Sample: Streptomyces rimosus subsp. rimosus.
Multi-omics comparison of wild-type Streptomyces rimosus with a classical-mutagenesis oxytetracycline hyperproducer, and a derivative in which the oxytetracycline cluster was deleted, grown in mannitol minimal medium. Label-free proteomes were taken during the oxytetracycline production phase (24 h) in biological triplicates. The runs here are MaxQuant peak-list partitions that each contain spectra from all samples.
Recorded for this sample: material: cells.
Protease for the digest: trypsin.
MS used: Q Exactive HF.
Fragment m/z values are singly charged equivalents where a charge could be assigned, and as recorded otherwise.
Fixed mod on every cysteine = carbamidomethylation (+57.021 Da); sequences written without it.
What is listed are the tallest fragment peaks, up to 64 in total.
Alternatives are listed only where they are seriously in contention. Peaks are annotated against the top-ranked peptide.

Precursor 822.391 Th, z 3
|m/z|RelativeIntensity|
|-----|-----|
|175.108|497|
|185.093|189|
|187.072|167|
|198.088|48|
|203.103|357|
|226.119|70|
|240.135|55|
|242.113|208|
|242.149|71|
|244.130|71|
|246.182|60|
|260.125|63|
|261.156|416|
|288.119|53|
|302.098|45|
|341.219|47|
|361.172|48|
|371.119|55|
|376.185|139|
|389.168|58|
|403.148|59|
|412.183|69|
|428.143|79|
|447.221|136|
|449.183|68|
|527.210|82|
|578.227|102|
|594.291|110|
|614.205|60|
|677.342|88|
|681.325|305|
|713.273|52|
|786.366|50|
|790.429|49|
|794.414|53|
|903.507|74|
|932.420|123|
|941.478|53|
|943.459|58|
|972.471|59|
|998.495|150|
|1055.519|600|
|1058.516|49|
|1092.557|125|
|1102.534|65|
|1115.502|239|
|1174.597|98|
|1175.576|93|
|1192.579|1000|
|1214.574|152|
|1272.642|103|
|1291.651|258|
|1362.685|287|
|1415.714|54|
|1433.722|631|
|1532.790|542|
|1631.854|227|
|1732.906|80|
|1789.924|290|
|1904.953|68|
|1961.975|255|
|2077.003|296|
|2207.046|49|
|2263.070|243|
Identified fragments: 261.156 (y2+), 376.185 (y3+), 447.221 (y4+), 594.291 (y5+), 681.325 (y6+), 794.414 (y7+), 941.478 (y8+), 998.495 (y9+), 1055.519 (y10+), 1192.579 (y11+), 1291.651 (y12+), 1362.685 (y13+), 1433.722 (y14+), 1532.790 (y15+), 1631.854 (y16+), 1732.906 (y17+), 1789.924 (y18+), 1904.953 (y19+), 1961.975 (y20+), 2077.003 (y21+), 2263.070 (y23+), 203.103 (b2+), 260.125 (b3+), 389.168 (b4+), 244.130 (y2-NH3+), 1415.714 (y14-H2O+), 185.093 (b2-H2O+), 242.113 (b3-H2O+), 175.108 (a2+), 361.172 (a4+), 187.072 (int(GE)), 242.149 (int(VAA)), 288.119 (int(TGE)), 302.098 (int(GED)), 341.219 (int(VVAA)), 403.148 (int(TGED))
Sequences that fit:
1. TTGEDGDGTVVAAVHGGFISFADNK (near certain, 99%)
PTMs: none
Chemical formula: C106H161N29O39
Cleavages seen: 22 of 24
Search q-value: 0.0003
From protein: ATP synthase epsilon chain (atpC, A0ABY3Z3C8)
Order not shown by the fragments: N24-K25